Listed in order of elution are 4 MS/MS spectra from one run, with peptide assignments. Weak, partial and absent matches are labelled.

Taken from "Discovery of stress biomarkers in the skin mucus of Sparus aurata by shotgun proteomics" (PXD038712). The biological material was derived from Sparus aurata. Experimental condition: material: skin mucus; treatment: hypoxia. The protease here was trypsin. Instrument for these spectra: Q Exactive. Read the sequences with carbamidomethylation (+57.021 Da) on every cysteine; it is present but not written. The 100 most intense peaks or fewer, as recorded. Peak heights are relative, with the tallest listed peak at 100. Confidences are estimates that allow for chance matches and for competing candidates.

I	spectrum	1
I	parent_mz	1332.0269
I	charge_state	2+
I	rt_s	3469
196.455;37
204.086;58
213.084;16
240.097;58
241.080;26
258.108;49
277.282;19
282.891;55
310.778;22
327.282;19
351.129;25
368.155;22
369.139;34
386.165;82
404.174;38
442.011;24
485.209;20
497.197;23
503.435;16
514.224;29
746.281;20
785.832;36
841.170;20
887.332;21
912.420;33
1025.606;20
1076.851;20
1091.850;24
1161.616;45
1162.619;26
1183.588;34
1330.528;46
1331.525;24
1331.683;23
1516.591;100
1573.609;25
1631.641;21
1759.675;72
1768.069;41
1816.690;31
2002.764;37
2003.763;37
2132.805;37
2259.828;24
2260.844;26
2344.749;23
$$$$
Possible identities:
1. TLWTSDHACEEGEGGEGGEEQQEQ [very likely]
Calculated mass: 2662.0361 Da | Matched intensity: 36% | Cleavages seen: 7 of 23 | Precursor neutral mass: 2662.039 Da
Matched peaks: 258.108 (y2-H2O) | 386.165 (y3-H2O) | 404.174 (y3) | 514.224 (y4-H2O) | 887.332 (y8-NH3) | 912.420 (b8) | 1516.591 (b13) | 1573.609 (b14) | 1759.675 (b16) | 1816.690 (b17) | 2002.764 (b19) | 2003.763 (b19+i)

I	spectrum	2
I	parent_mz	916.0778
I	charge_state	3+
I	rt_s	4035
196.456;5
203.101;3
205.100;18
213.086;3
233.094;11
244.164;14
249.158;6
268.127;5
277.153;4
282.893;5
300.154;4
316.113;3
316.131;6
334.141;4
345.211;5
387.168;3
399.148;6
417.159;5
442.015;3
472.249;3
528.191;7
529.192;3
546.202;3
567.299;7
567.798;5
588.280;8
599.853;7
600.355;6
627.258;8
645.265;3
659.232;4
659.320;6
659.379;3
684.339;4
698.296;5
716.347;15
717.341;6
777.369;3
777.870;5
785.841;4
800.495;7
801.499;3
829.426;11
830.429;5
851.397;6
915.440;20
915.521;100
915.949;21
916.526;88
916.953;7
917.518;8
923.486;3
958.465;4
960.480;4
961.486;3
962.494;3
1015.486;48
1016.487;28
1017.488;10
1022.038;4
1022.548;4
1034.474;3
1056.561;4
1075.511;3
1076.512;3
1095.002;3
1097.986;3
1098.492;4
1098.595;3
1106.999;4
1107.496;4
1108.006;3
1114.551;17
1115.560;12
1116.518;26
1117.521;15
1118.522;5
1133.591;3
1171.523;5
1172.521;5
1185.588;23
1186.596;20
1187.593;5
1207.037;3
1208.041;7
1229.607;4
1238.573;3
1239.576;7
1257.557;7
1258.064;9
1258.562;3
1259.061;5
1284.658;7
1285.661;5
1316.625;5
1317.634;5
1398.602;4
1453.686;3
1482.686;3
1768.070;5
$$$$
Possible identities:
1. TMTAEEQTSEGQHSIPMEGEDITPK [near certain]
Calculated mass: 2745.2109 Da | Matched intensity: 21% | Cleavages seen: 10 of 24 | Precursor neutral mass: 2745.212 Da
Matched peaks: 205.100 (a2) | 233.094 (b2) | 244.164 (y2) | 316.113 (internal EGE) | 316.131 (b3-H2O) | 334.141 (b3) | 345.211 (y3) | 387.168 (b4-H2O) | 659.232 (internal PMEGED) | 1097.986 (y20-H2O^2) | 1098.492 (y20-H2O^2+i) | 1106.999 (y20^2) | 1107.496 (y20^2+i) | 1108.006 (y20^2+2i) | 1116.518 (y10) | 1117.521 (y10+i) | 1118.522 (y10+2i) | 1171.523 (y21^2) | 1207.037 (y22^2) | 1229.607 (y11) | 1257.557 (y23^2) | 1258.064 (y23^2+i) | 1258.562 (y23^2+2i) | 1259.061 (y23^2+3i) | 1316.625 (y12) | 1317.634 (y12+i) | 1453.686 (y13)

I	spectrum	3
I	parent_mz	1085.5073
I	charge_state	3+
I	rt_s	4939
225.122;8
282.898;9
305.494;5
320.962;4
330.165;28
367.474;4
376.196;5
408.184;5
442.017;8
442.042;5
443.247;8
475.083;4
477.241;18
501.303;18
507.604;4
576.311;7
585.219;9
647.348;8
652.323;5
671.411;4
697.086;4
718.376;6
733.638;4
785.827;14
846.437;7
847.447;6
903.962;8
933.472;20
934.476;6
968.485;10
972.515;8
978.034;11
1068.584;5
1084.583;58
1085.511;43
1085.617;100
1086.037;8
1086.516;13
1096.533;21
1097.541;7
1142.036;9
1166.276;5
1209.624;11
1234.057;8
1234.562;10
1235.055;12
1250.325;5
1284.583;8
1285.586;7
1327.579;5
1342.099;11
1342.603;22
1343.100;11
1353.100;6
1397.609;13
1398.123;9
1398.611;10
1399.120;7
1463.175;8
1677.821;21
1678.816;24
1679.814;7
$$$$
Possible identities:
1. SLELQDTGECADEKPQNELYSQAAVTSNR with an M+1 precursor [near certain]
Calculated mass: 3252.4841 Da | Matched intensity: 41% | Cleavages seen: 15 of 28 | Precursor neutral mass: 3253.500 Da (M+1 peak)
Matched peaks: 330.165 (b3) | 376.196 (y3) | 443.247 (b4) | 477.241 (y4) | 576.311 (y5) | 647.348 (y6) | 718.376 (y7) | 846.437 (y8) | 847.447 (y8+i) | 933.472 (y9) | 934.476 (y9+i) | 1096.533 (y10) | 1097.541 (y10+i) | 1209.624 (y11) | 1234.057 (y22^2) | 1234.562 (y22^2+i) | 1235.055 (y22^2+2i) | 1284.583 (y23^2) | 1342.099 (y24^2) | 1342.603 (y24^2+i) | 1343.100 (y24^2+2i) | 1397.609 (y25-NH3^2) | 1398.123 (y25-NH3^2+i) | 1677.821 (y15) | 1678.816 (y15+i) | 1679.814 (y15+2i)

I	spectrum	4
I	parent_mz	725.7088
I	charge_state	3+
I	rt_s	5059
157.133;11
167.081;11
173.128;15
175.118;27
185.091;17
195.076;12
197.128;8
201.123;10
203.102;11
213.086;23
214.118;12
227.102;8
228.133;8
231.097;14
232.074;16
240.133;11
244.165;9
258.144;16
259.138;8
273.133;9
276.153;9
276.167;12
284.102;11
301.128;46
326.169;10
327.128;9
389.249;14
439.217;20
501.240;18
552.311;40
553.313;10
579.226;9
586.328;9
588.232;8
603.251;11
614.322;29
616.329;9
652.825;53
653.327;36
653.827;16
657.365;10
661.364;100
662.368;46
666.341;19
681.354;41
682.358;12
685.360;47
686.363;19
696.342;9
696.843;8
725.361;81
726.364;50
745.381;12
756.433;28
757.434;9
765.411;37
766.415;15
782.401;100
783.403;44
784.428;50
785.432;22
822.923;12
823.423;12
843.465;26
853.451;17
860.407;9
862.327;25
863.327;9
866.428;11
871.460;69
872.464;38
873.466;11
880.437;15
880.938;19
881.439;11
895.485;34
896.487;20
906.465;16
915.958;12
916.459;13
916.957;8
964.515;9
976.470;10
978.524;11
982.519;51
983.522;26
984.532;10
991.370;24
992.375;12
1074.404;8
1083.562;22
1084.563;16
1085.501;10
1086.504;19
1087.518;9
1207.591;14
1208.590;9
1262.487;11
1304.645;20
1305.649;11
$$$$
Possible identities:
1. DRTQIAVSPNN[+0.9840]NVVNIYEK [likely]
2. DRTQIAVSPN[+0.9840]NNVVNIYEK [long shot]
3. DRTQIAVSPNNN[+0.9840]VVNIYEK [long shot]
Positional isomers that this scan does not fully resolve.
Precursor neutral mass: 2174.105 Da
Matched peaks for the first candidate: 258.144 (y2-H2O) | 276.153 (y2) | 327.128 (internal PNN[+0.9840]) | 439.217 (y3) | 501.240 (b4) | 586.328 (a5) | 614.322 (b5) | 652.825 (y11^2) | 653.327 (y11^2+i) | 653.827 (y11^2+2i) | 657.365 (a6) | 666.341 (y5) | 685.360 (b6) | 686.363 (b6+i) | 696.342 (y12^2) | 696.843 (y12^2+i) | 756.433 (a7) | 757.434 (a7+i) | 765.411 (y6) | 766.415 (y6+i) | 784.428 (b7) | 785.432 (b7+i) | 843.465 (a8) | 853.451 (b8-H2O) | 871.460 (b8) | 872.464 (b8+i) | 873.466 (b8+2i) | 978.524 (y8) | 1207.591 (y10) | 1208.590 (y10+i) | 1304.645 (y11) | 1305.649 (y11+i)